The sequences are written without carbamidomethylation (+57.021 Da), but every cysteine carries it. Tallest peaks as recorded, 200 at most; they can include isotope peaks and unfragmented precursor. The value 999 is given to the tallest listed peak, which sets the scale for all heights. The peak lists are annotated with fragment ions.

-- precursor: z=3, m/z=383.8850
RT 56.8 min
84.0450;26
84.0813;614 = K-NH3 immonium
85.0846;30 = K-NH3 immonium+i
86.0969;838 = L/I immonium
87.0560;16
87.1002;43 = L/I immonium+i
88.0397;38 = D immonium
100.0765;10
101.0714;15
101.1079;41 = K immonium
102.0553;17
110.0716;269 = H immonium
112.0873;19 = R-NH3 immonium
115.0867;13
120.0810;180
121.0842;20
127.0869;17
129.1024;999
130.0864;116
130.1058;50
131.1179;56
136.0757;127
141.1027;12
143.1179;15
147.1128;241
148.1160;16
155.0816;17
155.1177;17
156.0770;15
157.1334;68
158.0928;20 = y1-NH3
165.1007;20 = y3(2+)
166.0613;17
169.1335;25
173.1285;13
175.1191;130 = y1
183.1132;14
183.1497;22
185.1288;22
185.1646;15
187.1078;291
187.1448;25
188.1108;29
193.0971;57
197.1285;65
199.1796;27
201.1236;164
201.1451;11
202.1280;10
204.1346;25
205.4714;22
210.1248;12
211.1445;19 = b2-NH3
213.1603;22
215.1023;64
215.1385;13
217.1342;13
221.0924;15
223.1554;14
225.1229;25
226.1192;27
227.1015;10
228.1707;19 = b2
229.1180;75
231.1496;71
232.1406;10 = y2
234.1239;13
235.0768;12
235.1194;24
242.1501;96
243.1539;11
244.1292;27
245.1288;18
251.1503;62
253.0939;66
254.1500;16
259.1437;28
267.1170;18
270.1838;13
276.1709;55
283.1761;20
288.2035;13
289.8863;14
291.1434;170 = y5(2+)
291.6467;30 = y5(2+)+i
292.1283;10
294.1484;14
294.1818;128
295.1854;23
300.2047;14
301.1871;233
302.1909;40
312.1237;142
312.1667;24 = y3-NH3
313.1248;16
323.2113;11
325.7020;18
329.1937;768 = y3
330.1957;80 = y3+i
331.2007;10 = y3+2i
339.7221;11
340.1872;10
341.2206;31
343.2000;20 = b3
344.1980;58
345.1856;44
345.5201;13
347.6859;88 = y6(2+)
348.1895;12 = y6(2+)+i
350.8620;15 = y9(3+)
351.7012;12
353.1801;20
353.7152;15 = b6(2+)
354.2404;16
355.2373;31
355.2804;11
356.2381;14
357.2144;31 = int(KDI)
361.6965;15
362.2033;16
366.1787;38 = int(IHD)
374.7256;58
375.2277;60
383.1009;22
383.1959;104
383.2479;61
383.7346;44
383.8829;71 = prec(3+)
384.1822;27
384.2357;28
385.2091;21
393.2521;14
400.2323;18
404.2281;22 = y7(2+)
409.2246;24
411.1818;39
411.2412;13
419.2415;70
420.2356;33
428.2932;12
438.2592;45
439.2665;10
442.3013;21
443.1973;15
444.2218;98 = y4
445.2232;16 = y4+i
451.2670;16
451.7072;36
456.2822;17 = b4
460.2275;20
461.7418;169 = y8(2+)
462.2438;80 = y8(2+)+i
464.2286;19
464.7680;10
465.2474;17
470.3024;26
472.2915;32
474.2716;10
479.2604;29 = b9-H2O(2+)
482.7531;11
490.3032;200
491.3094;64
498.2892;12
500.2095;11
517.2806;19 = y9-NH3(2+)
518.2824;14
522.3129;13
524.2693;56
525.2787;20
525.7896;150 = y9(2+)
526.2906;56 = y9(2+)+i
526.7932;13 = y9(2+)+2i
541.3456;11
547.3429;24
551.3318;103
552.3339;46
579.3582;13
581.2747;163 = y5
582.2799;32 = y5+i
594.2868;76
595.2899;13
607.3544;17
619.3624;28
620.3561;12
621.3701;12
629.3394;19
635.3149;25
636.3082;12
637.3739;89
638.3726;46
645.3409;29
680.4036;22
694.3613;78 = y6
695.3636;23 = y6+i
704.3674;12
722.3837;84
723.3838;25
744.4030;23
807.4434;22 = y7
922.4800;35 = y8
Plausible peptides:
1) VKDIIHDPGR, 99%
Formula: C50H84N16O15; Monoisotopic mass: 1148.6302 Da; Explained intensity: 40%; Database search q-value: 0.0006; From protein: Large ribosomal subunit protein uL2 (RPL8, P62917); Residues: 45-54; Taxon: Homo sapiens; Observed mass: 1148.633 Da; Order not fixed by the main ion series: none

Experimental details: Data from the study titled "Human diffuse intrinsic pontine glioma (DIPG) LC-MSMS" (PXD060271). The sample comes from Homo sapiens. The protease here was trypsin. Mass spectrometer Q Exactive HF, fragmentation HCD.